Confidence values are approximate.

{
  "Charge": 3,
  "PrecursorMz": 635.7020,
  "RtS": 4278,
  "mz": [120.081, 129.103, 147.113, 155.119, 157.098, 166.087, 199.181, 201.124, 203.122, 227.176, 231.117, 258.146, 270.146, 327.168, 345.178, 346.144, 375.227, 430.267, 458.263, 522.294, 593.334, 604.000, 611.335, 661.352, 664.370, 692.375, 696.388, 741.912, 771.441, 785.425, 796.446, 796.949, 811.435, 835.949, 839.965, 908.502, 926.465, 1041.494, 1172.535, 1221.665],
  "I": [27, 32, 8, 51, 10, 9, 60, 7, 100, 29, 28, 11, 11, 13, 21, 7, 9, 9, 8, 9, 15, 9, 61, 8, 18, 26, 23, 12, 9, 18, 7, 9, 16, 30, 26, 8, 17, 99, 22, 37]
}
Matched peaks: y1 +K (147.113) | y6 (661.352) | y11 (1221.665) | y11++ (611.335) | y13++ +GI (696.388) | y15++ +SL (796.446) | y16++ +S (839.965) | b2 +LL (227.176) | y1-H2O (129.103) | y2-NH3 (258.146) | y3-NH3 (345.178) | a2 (199.181) | y15++ isotope (796.949)
Possible peptides:
  LLSSLGIPVNHLIEGSQK: strong
Formula: C85H145N23O26
Error: +5.8 ppm
Share of listed intensity explained: 36%
Protein match: Secretoglobin family 3A member 1 (SCGB3A1, Q96QR1)
Location: 60-77
Protein's organism: Homo sapiens
Precursor neutral mass: 1904.084 Da
Termini: one end was not made by the enzyme

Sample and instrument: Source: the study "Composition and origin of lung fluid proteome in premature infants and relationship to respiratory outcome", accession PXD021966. In terms of species, the sample is from Homo sapiens. Experimental condition: material: tracheal aspirate; clinical group: intubated premature infant with lung injury. Digestion was done with trypsin. Instrument: Q Exactive (fragmentation by HCD).